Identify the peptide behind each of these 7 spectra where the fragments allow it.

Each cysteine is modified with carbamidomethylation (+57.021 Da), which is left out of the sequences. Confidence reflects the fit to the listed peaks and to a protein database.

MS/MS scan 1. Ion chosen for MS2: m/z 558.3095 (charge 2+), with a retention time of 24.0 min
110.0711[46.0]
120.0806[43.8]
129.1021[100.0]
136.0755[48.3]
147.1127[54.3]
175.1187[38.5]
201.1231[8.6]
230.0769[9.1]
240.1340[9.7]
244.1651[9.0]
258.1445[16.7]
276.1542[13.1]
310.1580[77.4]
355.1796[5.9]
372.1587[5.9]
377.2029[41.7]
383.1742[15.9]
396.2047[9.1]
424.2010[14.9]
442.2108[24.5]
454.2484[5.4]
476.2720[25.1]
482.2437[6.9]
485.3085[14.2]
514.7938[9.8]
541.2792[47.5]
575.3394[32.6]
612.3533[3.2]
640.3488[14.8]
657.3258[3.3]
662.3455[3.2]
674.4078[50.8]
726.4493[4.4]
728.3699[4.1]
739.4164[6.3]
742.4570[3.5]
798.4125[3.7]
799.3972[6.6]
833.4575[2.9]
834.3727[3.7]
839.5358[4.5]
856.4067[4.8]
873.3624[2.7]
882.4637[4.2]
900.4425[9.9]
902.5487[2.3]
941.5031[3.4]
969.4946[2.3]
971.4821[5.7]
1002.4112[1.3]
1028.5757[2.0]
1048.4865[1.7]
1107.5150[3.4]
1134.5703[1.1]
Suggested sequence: SK(bio)VVVTEK
ID confidence: fairly high, 90%
Also possible: nothing close
Labelled peaks:
y1-H2O	129.1021
y1	147.1127
y2-H2O	258.1445
y2	276.1542
y3	377.2029
b2-H2O	424.2010
b2	442.2108
y4	476.2720
y7(2+)	514.7938
b3	541.2792
y5	575.3394
a4	612.3533
b4	640.3488
y6	674.4078
b5	739.4164
y7	1028.5757

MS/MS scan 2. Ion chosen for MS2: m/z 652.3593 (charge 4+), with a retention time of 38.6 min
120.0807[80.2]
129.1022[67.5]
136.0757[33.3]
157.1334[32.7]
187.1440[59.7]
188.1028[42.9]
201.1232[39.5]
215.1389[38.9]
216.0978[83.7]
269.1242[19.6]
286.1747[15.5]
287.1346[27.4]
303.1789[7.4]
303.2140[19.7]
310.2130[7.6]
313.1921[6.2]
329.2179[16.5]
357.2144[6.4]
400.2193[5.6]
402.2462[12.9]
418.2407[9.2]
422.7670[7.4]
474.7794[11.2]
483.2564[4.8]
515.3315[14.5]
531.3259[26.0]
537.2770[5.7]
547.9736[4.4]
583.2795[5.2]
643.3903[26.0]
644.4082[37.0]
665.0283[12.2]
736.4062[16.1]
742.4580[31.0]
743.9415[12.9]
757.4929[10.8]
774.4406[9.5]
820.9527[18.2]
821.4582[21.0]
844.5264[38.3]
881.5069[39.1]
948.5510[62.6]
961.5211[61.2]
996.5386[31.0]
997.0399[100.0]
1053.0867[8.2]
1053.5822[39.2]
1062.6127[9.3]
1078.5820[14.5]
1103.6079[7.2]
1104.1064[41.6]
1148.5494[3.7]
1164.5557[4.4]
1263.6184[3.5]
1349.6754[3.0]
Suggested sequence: NTALTLACFQGRTEVVSLLLDRK as its M+1 isotope
ID confidence: medium, 80%
Also possible: NTALTLACFQ(deam)GRTEVVSLLLDRK (very low, 20%)
Either deamidation, or the instrument picked a heavier isotope.
Labelled peaks, assuming the first:
immonium F	120.0807
y1-H2O	129.1022
a2	188.1028
b2	216.0978
b3-H2O	269.1242
internal TAL	286.1747
b3	287.1346
y2	303.2140
b4	400.2193
y3	418.2407
y7(2+)	422.7670
b5-H2O	483.2564
y4	531.3259
y5	644.4082
y6	757.4929
y7	844.5264
y17(2+)	996.5386
y17(2+) M+1	997.0399
y18(2+)	1053.0867
y18(2+) M+1	1053.5822
y19(2+)	1103.6079
y19(2+) M+1	1104.1064

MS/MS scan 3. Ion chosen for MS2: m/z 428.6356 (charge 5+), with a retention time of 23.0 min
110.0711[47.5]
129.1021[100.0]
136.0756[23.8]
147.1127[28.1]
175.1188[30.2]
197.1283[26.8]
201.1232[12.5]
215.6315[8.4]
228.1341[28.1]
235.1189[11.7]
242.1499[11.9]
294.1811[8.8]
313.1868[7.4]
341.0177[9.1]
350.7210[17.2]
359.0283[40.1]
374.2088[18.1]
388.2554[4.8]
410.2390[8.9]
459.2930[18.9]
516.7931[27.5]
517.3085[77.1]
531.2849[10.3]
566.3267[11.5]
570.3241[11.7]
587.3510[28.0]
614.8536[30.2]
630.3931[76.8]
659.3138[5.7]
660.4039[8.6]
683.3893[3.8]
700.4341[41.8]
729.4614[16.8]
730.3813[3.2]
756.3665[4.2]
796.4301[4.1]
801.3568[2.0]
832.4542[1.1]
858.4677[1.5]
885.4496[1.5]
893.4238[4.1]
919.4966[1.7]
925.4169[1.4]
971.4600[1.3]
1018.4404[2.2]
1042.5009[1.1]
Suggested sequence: QLPHAPEHPVATLSTVERR as its M+1 isotope
ID confidence: fairly high, 90%
Also possible: nothing close
Labelled peaks:
immonium H	110.0711
y1	175.1188
b2	242.1499
y6(2+)	374.2088
y11(3+)	410.2390
y9(2+)	516.7931
y14(3+)	531.2849
y10(2+)	566.3267
y11(2+)	614.8536
y12(2+)	683.3893
y6-NH3	730.3813
b7-NH3	756.3665
y14(2+)	796.4301
b8-NH3	893.4238

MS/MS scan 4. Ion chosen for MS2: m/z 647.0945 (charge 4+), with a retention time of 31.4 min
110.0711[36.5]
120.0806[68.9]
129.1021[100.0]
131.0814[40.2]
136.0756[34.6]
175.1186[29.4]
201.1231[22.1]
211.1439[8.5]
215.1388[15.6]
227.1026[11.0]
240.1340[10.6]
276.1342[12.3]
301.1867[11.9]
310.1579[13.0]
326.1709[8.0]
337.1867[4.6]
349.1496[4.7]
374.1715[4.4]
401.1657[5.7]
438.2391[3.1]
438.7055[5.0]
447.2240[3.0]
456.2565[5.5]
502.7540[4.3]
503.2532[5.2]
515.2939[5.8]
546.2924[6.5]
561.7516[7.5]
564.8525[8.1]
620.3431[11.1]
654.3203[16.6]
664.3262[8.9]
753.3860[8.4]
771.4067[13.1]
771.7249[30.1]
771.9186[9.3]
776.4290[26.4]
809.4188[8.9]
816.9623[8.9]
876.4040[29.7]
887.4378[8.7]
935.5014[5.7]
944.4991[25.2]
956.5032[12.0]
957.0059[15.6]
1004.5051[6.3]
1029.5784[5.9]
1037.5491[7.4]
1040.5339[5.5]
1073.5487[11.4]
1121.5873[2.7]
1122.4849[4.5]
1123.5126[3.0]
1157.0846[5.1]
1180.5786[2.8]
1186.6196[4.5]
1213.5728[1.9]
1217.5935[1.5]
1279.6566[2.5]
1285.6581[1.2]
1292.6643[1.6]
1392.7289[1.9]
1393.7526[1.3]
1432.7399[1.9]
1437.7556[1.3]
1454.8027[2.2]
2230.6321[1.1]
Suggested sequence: LTEPASVPIHK(bio)LSVSNMVHTAK
ID confidence: very low, 35%
Also possible: nothing close
Labelled peaks:
immonium H	110.0711
y1-H2O	129.1021
y2-NH3	201.1231
b2	215.1388
y3-H2O	301.1867
b3-H2O	326.1709
y4	456.2565
y8	887.4378
y15-H2O(2+)	935.5014
y15(2+)	944.4991
y17(2+)	1037.5491
y10	1073.5487
y19(2+)	1121.5873
y11	1186.6196

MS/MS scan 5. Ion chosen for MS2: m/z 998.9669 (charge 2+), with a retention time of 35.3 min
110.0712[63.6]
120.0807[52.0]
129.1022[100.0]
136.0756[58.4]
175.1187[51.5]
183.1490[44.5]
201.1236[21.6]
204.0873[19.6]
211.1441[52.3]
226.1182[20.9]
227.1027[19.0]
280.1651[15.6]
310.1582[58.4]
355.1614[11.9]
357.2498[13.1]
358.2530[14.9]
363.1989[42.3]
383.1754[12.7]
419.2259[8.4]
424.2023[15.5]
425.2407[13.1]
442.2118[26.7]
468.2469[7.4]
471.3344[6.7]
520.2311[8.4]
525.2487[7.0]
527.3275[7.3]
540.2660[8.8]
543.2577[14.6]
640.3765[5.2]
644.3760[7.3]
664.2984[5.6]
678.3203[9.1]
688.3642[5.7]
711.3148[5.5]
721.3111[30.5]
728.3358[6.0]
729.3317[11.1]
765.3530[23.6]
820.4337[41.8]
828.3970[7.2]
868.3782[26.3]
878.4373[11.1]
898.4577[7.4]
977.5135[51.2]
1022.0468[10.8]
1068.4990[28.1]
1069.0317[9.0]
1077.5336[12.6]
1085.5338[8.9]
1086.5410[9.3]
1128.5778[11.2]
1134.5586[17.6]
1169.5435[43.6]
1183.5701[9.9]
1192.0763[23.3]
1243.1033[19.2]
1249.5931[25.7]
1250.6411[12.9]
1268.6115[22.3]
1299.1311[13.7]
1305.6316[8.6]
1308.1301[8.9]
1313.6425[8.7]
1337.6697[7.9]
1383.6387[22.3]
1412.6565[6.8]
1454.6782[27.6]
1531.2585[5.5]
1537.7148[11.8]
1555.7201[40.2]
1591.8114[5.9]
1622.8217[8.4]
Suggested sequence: SK(bio)TADVTSLFGGEDTSR
ID confidence: fairly high, 85%
Also possible: nothing close
Labelled peaks:
immonium F	120.0807
y1	175.1187
y3	363.1989
b2-H2O	424.2023
b2	442.2118
b3-H2O	525.2487
b3	543.2577
b5-H2O	711.3148
y7	721.3111
b5	729.3317
b6	828.3970
y8	868.3782
y10	1068.4990
y11	1169.5435
y12	1268.6115
y13	1383.6387
y14	1454.6782
y15-H2O	1537.7148
y15	1555.7201

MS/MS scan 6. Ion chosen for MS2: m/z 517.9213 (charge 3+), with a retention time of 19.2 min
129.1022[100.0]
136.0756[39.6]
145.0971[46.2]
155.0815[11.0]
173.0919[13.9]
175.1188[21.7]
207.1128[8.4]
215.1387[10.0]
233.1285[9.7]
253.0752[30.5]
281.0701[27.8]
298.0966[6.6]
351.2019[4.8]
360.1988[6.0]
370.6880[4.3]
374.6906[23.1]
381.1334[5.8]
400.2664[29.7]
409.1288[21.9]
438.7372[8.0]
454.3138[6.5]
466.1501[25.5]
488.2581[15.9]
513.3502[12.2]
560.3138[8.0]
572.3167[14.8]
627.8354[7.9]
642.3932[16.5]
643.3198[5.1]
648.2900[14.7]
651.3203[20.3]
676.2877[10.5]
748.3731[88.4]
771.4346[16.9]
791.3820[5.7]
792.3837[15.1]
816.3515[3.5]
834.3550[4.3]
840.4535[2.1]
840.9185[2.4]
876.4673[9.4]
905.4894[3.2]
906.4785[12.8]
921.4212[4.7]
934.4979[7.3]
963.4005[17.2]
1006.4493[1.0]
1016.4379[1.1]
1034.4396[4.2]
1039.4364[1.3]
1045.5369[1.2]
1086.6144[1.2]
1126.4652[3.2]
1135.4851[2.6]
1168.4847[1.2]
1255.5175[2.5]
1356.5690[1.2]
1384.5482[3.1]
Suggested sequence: CHQ(-nh3)GPIKPYQQGR
ID confidence: medium, 75%
Also possible: nothing close
Labelled peaks:
immonium Y	136.0756
internal GP	155.0815
y1	175.1188
b2	298.0966
y3	360.1988
y6(2+)	374.6906
a3	381.1334
b3	409.1288
y7(2+)	438.7372
b4	466.1501
y4	488.2581
y10(2+)	572.3167
y11(2+)	627.8354
a6	648.2900
y5	651.3203
b6	676.2877
y6	748.3731
y7	876.4673
y9	1086.6144

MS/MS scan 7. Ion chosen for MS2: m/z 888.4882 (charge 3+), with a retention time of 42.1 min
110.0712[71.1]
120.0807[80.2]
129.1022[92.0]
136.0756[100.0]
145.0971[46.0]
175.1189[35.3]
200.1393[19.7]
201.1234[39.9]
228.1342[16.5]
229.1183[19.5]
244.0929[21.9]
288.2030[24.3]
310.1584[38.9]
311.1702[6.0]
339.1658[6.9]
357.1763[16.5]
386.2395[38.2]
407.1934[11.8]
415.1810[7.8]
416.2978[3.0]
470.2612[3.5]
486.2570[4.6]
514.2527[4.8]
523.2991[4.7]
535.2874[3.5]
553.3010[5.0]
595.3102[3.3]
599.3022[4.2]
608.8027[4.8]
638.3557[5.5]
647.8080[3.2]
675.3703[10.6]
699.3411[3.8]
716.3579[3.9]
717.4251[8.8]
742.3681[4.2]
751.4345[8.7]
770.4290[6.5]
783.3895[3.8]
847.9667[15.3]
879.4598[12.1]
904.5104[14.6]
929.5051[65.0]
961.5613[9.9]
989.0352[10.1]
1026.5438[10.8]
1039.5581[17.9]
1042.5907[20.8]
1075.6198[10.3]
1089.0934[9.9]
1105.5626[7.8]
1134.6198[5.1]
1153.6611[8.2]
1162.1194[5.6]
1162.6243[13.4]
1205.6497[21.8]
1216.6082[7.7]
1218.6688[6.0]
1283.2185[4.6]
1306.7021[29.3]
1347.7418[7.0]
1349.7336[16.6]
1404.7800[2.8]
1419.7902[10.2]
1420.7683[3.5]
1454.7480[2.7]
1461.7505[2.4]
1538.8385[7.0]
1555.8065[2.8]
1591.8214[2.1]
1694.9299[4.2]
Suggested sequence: DLEGVDIILGVCSSGLLVYKDKLR as its M+1 isotope
ID confidence: fairly high, 90%
Also possible: nothing close
Labelled peaks:
immonium Y	136.0756
y1	175.1189
y3-NH3(2+)	200.1393
a2	201.1234
b2	229.1183
y2	288.2030
internal YKD	407.1934
b4	415.1810
y3	416.2978
a5	486.2570
b5	514.2527
internal YKDK	535.2874
b7	742.3681
y15(2+)	847.9667
y16(2+)	904.5104
y13	1538.8385
y15	1694.9299

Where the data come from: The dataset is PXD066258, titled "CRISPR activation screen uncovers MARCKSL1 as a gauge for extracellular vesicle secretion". Organism(s): Homo sapiens. The digest was prepared with trypsin. The technique used to fragment the peptides was HCD.